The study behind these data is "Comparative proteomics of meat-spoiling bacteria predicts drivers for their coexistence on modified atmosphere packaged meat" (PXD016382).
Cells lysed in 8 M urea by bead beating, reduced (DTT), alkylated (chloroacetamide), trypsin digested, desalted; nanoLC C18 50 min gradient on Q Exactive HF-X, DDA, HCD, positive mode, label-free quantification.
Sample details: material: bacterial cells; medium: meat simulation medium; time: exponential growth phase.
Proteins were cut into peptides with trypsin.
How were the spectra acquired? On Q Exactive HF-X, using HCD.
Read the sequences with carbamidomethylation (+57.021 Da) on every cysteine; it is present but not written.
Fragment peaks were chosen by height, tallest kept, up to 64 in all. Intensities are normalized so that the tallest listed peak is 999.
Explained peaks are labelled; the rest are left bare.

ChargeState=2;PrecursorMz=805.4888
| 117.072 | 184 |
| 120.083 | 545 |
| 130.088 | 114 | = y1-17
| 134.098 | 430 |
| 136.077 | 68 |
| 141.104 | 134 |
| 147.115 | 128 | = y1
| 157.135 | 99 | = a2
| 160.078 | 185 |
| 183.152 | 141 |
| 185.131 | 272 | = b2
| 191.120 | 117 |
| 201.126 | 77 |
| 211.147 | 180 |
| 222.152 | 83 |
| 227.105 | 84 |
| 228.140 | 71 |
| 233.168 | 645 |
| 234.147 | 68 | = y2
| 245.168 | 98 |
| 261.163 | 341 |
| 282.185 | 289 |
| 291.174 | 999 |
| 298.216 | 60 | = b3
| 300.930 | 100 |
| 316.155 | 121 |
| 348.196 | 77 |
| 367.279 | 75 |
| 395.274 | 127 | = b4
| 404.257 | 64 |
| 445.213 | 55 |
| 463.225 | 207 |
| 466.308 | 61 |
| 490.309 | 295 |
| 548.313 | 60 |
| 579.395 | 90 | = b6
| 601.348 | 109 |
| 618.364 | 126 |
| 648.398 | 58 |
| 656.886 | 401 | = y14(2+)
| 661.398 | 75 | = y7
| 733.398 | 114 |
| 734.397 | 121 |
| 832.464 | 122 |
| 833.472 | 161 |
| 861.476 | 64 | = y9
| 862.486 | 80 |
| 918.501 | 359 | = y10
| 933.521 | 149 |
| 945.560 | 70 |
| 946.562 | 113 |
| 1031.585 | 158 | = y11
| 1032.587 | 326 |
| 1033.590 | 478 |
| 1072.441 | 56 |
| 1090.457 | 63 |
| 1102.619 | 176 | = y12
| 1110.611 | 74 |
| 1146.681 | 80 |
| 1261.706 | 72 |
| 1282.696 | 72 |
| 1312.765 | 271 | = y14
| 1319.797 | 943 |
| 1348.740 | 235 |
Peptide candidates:
* ALIPLAIGAEGSGLISK (prob. 0.99)
Modifications: none; Calculated monoisotopic mass: 1608.9451 Da; Error: +11.2 ppm; Neutral mass: 1608.963 Da; Order not shown by the fragments: A1-L2, A9-E10, G11-I15